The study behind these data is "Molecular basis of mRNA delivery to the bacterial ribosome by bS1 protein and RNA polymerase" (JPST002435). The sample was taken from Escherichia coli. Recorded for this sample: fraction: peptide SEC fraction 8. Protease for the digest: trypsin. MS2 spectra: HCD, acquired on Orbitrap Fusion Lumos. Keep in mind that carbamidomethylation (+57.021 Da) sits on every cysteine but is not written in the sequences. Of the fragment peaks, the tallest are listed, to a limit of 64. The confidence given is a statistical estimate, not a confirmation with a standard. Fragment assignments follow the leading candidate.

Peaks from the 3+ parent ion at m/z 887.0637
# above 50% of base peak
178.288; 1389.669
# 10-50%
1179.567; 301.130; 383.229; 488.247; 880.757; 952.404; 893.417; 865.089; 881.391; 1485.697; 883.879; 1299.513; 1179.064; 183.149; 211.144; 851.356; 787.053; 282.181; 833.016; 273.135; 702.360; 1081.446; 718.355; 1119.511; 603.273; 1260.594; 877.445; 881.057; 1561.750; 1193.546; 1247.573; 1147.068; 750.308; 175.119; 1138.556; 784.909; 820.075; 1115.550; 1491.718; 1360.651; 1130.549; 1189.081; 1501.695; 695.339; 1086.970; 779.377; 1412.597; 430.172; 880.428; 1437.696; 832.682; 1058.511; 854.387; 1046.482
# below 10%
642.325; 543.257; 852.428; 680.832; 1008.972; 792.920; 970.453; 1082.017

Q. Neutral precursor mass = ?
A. Applying (m/z − 1.00728) × 3 yields 2658.169 Da.

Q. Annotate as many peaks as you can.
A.
175.119,y(1)
488.247,y(4)
603.273,y(5)
750.308,y(6)
851.356,y(7)
952.404,y(8)
1081.446,y(9)
1299.513,y(10)
1412.597,y(11)
883.879,y(14) 2+
779.377,b(7)
893.417,b(8)
1119.511,b(10)
1247.573,b(11)
1360.651,b(12)
680.832,b(12) 2+
854.387,b(14) 2+
881.057,precursor-H2O 3+
881.391,precursor-NH3 3+

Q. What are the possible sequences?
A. YKGLGEMNPEQLW[Dioxidation]ETTM[Oxidation]DPESR (0.90)

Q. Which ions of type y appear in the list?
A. y1, y4, y5, y6, y7, y8, y9, y10, y11 and y14.

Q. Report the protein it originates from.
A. DNA gyrase subunit B (gyrB, P0AES7), residues 739 to 760.

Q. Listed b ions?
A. b7, b8, b10, b11, b12 and b14.